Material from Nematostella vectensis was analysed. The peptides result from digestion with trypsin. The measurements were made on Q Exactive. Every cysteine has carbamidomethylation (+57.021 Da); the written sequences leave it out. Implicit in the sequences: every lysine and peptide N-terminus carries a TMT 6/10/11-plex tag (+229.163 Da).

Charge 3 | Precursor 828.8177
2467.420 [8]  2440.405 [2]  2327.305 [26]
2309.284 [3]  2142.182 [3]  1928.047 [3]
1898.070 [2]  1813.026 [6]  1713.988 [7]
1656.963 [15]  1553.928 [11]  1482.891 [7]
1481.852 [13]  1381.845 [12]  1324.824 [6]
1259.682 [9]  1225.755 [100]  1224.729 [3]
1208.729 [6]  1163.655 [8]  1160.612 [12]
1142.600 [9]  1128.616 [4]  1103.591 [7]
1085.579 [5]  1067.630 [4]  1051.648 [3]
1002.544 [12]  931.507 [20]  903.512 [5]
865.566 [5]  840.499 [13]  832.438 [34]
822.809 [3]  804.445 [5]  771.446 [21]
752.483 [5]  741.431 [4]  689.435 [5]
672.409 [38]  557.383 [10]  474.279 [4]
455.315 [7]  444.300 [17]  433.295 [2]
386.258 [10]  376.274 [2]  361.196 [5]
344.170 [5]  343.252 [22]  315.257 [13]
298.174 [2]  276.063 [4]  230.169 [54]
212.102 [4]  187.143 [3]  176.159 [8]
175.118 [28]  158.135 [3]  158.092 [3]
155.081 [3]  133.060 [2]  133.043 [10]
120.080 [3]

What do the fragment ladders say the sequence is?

Precursor m/z 828.8177, charge 3+, neutral mass 2483.431 Da.

The y ions, taken from the C-terminus, build up from water plus a proton (19.018):
y1 175.118: +156.100 = R
y2 361.196: +186.078 = W
y3 474.279: +113.083 = L/I
y 771.446: +297.167 = a gap, not read here
y 1225.755: +454.309 = a gap that may be K(+229.16) + P (this step gives no order)
y 1324.824: +99.069 = V
y 1381.845: +57.021 = G
y 1482.891: +101.046 = T
y 1553.928: +71.037 = A
y 1813.026: +259.098 = a gap that may be C(+57.02) + V, or M + Q (this step gives no order)
y 1928.047: +115.021 = D
y 2142.182: +214.135 = a gap that may be L/I + T (this step gives no order)
Taking the last y ion from MH+ leaves 342.26 = L/I with the terminal +229.16

b series, N-terminal end first, starting from the mass of a proton (1.007):
b1 343.252: +342.245 = L/I with the terminal +229.16
b2 444.300: +101.048 = T
b3 557.383: +113.083 = L/I
b4 672.409: +115.026 = D
b5 832.438: +160.029 = C(+57.02)
b6 931.507: +99.069 = V
b7 1002.544: +71.037 = A
b8 1103.591: +101.047 = T
b9 1160.612: +57.021 = G
b10 1259.682: +99.070 = V
b12 1713.988: +454.306 = a gap that may be K(+229.16) + P (this step gives no order)
b14 1898.070: +184.082 = a gap that may be P + S (this step gives no order)

From b 1898.070, y 474.279 and the neutral mass: 113.10 = L/I

Combined: LTLDCVATGV[454.306][184.082]LLWR. These steps give only the mass of each gap. Any L could be I.

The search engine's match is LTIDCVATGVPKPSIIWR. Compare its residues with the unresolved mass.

- PK[TMT6plex]: calculated 454.311, observed 454.306
- PS: calculated 184.085, observed 184.082
Whole peptide: calculated 2483.434 Da, measured 2483.431.

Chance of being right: 99%
Ions assigned: 1225.755 [y(8)], 230.169 [whole tag], 672.409 [b(4)], 832.438 [b(5)], 175.118 [y(1)], 343.252 [b(1)], 771.446 [y(6)], 931.507 [b(6)], 444.300 [b(2)], 315.257 [a(1)], 1381.845 [y(10)], 1160.612 [b(9)], 1002.544 [b(7)], 1553.928 [y(12)], 557.383 [b(3)], 133.043 [imm. C(cam)], 1259.682 [b(10)], 1142.600 [b(9)-H2O], 1103.591 [b(8)], 1713.988 [b(12)], 1482.891 [y(11)], 455.315 [int(PK)], 1813.026 [y(14)], 1208.729 [y(8)-NH3], 1324.824 [y(9)], 903.512 [a(6)], 344.170 [y(2)-NH3], 361.196 [y(2)], 865.566 [int(PKPSII)], 804.445 [a(5)], 752.483 [int(PKPSI)], 1085.579 [b(8)-H2O], 276.063 [int(DC)], 474.279 [y(3)], 158.092 [y(1)-NH3], 1928.047 [y(15)], 2142.182 [y(17)], 822.809 [precursor-H2O^3], 298.174 [int(PSI)], 1898.070 [b(14)]